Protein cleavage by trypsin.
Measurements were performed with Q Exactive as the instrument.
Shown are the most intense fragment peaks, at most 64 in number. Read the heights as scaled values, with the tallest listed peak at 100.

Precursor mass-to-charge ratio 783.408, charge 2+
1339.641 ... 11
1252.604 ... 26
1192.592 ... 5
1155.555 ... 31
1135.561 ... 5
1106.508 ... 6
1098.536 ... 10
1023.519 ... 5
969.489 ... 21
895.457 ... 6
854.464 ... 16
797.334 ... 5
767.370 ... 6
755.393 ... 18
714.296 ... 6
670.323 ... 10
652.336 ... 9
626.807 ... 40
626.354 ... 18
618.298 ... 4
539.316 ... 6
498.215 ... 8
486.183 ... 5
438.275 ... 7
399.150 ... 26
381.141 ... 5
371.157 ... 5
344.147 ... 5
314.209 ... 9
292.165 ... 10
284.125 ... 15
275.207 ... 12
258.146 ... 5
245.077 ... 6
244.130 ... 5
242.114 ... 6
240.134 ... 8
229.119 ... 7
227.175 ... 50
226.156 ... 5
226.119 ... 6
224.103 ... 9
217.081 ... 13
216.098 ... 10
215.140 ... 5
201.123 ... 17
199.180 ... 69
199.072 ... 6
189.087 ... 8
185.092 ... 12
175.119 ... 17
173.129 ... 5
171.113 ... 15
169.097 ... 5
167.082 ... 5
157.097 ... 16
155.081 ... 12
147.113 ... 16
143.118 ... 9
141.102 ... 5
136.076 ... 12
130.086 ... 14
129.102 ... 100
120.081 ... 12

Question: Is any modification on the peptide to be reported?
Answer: Nope.

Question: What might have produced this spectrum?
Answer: ILSPGEDVESTYKK [99%]

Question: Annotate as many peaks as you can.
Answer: y1-H2O = 129.102; a2 = 199.180; b2 = 227.175; y11(2+) = 626.807; y10 = 1155.555; internal PGED = 399.150; y11 = 1252.604; y8 = 969.489; y5 = 626.354; y6 = 755.393; internal LS = 201.123; y1 = 147.113; internal SP-CO = 157.097; y7 = 854.464; internal PGE = 284.125; y1-NH3 = 130.086; internal ES = 217.081; y2 = 275.207; internal SP = 185.092; internal PG = 155.081; immonium Y = 136.076; y12 = 1339.641; y9 = 1098.536; y12(2+) = 670.323; internal YK = 292.165; internal SPG-H2O = 224.103; b3 = 314.209; internal ST = 189.087; y3 = 438.275; internal VE = 229.119; y4 = 539.316; internal SPG = 242.114; internal ES-H2O = 199.072; internal ED = 245.077; internal EDV = 344.147; internal SPGE = 371.157; internal SP-H2O = 167.082; internal LS-CO = 173.129; y11-NH3(2+) = 618.298

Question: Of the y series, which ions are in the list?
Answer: y1, y2, y3, y4, y5, y6, y7, y8, y9, y10, y11 and y12.